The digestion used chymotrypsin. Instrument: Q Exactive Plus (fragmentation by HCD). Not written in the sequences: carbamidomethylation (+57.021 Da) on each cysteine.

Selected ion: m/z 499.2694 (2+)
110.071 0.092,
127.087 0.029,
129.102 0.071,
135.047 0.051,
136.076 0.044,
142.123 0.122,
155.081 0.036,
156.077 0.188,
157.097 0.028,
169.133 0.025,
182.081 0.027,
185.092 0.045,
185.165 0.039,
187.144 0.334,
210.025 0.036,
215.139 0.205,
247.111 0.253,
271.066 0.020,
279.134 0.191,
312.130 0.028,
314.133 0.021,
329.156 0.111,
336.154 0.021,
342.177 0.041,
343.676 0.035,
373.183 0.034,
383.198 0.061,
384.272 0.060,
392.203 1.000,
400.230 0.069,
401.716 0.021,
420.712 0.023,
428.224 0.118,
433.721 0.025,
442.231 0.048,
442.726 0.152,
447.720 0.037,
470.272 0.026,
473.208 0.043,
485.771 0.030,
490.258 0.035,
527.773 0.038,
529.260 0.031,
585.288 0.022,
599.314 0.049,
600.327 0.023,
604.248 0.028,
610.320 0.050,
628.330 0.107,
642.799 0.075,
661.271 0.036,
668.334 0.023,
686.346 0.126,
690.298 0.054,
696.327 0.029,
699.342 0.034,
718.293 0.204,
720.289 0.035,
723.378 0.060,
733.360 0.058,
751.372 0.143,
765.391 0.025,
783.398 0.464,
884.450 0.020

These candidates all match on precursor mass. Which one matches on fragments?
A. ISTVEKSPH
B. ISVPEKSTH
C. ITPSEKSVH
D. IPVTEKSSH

Answer: C, ITPSEKSVH. The b and y ions that match come to 3 for A, 3 for B, 11 for C and 3 for D.

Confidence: 0.99
Fragment ions: 110.071 [immonium H], 156.077 [y(1)+], 157.097 [internal-PS-CO], 185.092 [internal-PS], 187.144 [a(2)+], 215.139 [b(2)+], 314.133 [internal-PSE], 342.177 [y(3)+], 343.676 [y(6)++], 383.198 [y(7)-H2O++], 392.203 [y(7)++], 433.721 [y(8)-H2O++], 442.231 [internal-PSEK], 442.726 [y(8)++], 470.272 [y(4)+], 490.258 [prec-H2O++], 529.260 [internal-PSEKS], 599.314 [y(5)+], 628.330 [internal-PSEKSV], 668.334 [y(6)-H2O+], 686.346 [y(6)+], 765.391 [y(7)-H2O+], 783.398 [y(7)+], 884.450 [y(8)+]